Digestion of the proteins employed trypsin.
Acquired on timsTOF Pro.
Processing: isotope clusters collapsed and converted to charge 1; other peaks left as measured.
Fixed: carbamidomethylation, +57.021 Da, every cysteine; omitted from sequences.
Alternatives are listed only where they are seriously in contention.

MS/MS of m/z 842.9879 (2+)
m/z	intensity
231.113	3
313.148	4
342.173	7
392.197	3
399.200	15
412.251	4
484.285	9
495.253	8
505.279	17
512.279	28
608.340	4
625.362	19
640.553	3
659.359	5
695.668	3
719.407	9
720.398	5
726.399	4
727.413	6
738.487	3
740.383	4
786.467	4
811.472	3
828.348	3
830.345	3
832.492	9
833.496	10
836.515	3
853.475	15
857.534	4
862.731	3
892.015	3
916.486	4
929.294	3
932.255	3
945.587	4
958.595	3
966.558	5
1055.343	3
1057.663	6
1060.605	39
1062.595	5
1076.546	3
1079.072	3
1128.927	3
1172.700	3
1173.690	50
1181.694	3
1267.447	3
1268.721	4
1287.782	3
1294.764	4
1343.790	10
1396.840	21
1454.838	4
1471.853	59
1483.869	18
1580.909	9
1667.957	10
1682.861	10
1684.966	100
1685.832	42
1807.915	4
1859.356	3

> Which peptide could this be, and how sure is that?
NVQGIIDILK(+86.04)IMNK
Probability correct: 90%

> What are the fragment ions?
prec (1684.966) | y12 (1471.853) | y9 (1173.690) | y8 (1060.605) | b5 (512.279) | b6 (625.362) | y4 (505.279) | b8 (853.475) | b4 (399.200) | y11 (1343.790) | a5 (484.285) | y5 (719.407) | y6 (832.492) | b5-NH3 (495.253) | b3 (342.173) | y12-H2O++ (727.413) | b9 (966.558) | y7 (945.587) | b6-NH3 (608.340) | b7 (740.383) | int. QGII (412.251) | y12-NH3 (1454.838) | y3 (392.197)

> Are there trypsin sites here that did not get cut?
No, none.

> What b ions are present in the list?
b3, b4, b5, b6, b7, b8 and b9.

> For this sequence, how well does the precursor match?
Computed m/z 842.9869, giving +1.1 ppm error.

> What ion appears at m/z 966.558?
What appears at m/z 966.558 is b9, namely the first 9 residues (NVQGIIDIL), charge 1+.